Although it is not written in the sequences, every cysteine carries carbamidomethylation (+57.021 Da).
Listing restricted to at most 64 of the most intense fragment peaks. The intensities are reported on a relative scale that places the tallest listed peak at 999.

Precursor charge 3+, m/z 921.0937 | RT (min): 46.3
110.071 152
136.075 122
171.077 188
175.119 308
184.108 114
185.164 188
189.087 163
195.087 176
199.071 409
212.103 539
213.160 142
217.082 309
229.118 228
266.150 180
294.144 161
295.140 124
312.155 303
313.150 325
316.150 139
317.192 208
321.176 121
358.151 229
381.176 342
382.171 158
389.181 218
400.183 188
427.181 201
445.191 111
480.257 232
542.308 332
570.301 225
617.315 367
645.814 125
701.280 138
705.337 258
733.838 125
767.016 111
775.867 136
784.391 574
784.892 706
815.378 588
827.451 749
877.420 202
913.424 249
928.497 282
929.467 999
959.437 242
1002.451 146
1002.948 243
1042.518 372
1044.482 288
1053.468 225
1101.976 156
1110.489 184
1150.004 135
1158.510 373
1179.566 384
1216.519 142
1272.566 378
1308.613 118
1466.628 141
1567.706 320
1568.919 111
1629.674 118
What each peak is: y1 +R = 175.12 | y3 +AA = 317.19 | y4 +Y = 480.26 | y5 +H = 617.32 | y7 +PL = 827.45 | y8 +T = 928.50 | y13^2+ = 784.39 | y15^2+ +GE = 877.42 | b2 +ES = 217.08 | b4 +LD = 445.19 | y11-17^2+ = 645.81 | y18-17^2+ = 1044.48 | b2-18 = 199.07 | b3-18 = 312.16 | b4-18 = 427.18 | a2 = 189.09 | internal PNT-18 = 295.14 | internal PNT = 313.15 | internal SLD = 316.15 | internal PYQ = 389.18 | internal PNTS = 400.18 | imm(H) = 110.07 | imm(Y) = 136.08 | y13^2+ isotope = 784.89
Best match: ESLDPNTSYGEPYQHNTPLHYAAR picked at isotope +1
Certainty: 0.35
Lower-ranked matches: ESLDPNTSYGEPYQHN(+0.98)TPLHYAAR (0.25); ESLDPNTSYGEPYQ(+0.98)HNTPLHYAAR (0.15); ESLDPN(+0.98)TSYGEPYQHNTPLHYAAR (0.15)
Source protein: Ankyrin repeat and IBR domain-containing protein 1 (ANKIB1, Q9P2G1)
Position in protein: 32-55
Taxon: Homo sapiens
Neutral mass: 2760.259 Da (M+1 peak)

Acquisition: Biological source: Homo sapiens. Conditions of this sample: clinical group: histologically normal; time: adult; material: CD8+ T cells; extract: basic reversed-phase peptide fractionation; method: basic reversed-phase fractionation, LTQ Orbitrap Elite; fraction: 06. Protein cleavage by trypsin. For these spectra the fragmentation method was HCD.